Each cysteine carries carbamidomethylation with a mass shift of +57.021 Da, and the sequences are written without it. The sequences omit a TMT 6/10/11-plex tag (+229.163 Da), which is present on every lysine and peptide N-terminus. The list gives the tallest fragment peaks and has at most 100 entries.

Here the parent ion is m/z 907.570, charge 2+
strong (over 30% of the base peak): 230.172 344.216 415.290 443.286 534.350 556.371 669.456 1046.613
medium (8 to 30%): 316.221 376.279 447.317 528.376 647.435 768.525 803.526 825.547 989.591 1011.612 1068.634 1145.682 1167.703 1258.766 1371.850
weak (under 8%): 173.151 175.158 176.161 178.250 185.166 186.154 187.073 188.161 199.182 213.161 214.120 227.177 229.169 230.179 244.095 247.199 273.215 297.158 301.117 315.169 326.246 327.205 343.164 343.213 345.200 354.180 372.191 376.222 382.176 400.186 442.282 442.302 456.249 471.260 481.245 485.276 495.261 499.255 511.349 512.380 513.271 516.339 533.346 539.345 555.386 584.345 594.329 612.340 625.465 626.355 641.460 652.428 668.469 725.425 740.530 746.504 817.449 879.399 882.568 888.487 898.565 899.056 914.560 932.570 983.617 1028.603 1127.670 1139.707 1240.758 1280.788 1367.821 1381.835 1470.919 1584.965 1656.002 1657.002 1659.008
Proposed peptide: NVIIVGGEGVISAK - 99%
Mods: only the fixed ones | Molecular formula: C76[13C]8H146N18[15N]2O23 | Matched intensity: 88% | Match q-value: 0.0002 | Protein match: Putative cell wall binding repeat 2-containing protein (Dhaf_4482, B8FWI5)
What each peak is: 185.166 [internal VI-CO]; 187.073 [internal GE]; 199.182 [internal II-CO]; 213.161 [internal VI]; 214.120 [internal VGG]; 227.177 [internal II]; 230.172 [whole tag]; 244.095 [internal GGE]; 301.117 [internal GGEG]; 316.221 [a1]; 326.246 [internal VII]; 327.205 [internal IVGG]; 343.164 [internal VGGE]; 344.216 [b1]; 376.279 [y1]; 415.290 [a2]; 443.286 [b2]; 447.317 [y2]; 516.339 [y3-H2O]; 528.376 [a3]; 534.350 [y3]; 539.345 [b3-NH3]; 556.371 [b3]; 641.460 [a4]; 647.435 [y4]; 652.428 [b4-NH3]; 669.456 [b4]; 740.530 [a5]; 746.504 [y5]; 768.525 [b5]; 803.526 [y6]; 825.547 [b6]; 882.568 [b7]; 898.565 [parent-H2O++]; 899.056 [parent-NH3++]; 914.560 [y7-H2O]; 932.570 [y7]; 983.617 [a8]; 989.591 [y8]; 1011.612 [b8]; 1028.603 [y9-H2O]; 1046.613 [y9]; 1068.634 [b9]; 1127.670 [y10-H2O]; 1139.707 [a10]; 1145.682 [y10]; 1167.703 [b10]; 1240.758 [y11-H2O]; 1258.766 [y11]; 1280.788 [b11]; 1367.821 [b12]; 1371.850 [y12]; 1470.919 [y13]

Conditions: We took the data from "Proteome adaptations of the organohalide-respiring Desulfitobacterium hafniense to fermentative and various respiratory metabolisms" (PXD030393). Species sampled: Desulfitobacterium hafniense DCB-2. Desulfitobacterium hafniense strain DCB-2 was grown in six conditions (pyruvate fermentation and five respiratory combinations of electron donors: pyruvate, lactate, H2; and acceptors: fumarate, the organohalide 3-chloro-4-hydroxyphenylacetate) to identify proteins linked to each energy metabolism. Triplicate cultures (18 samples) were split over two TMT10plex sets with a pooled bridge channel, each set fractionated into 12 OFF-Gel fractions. Sample conditions: strain: DCB-2; material: cells; extract: OFF-Gel peptide fraction; fraction: 07. Proteins were proteolysed with trypsin. Recorded with HCD fragmentation (instrument: Orbitrap Fusion Lumos).